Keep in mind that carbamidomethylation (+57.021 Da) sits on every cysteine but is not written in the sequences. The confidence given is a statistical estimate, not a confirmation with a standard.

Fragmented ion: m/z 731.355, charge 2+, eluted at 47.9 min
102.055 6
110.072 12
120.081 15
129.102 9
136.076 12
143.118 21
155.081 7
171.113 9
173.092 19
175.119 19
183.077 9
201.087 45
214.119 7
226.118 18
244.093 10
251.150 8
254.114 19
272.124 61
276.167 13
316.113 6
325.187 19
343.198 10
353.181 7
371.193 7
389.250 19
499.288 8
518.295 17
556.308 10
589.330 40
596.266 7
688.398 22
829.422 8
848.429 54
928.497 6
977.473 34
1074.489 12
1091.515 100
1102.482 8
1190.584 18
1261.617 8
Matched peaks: 102.06 a1, 143.12 int(AV-28), 171.11 int(AV), 173.09 a2, 175.12 y1, 183.08 b2-18, 201.09 b2, 214.12 int(VN), 244.09 int(NE), 254.11 b3-18, 272.12 b3, 276.17 y2, 343.20 a4, 353.18 b4-18, 371.19 b4, 389.25 y3, 518.30 y4, 589.33 y5, 596.27 b6-18, 688.40 y6, 848.43 y7, 977.47 y8, 1074.49 y9-17, 1091.52 y9, 1190.58 y10, 1261.62 y11
ID: EAAVNECVAELTR
Probability: 99%
Mods: only the fixed ones
Chemical formula: C59H100N18O23S
Bonds covered: 11 of 12
Protein match: Polyketide synthase (MXAN_4292, Q1D4F6)
Position in protein: 733-745
Observed mass: 1460.695 Da
Probably co-isolated: FADEAVCIGPPASK/2 at m/z 731.36, with 499.29 y5, 556.31 y6, 829.42 y8, 928.50 y9

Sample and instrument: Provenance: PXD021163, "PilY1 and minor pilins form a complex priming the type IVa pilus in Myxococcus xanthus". The specimen is from Myxococcus xanthus DK 1622. Conditions of this sample: strain: DK1622 derivative. For digestion, trypsin was used. Mass spectrometer used: Q Exactive.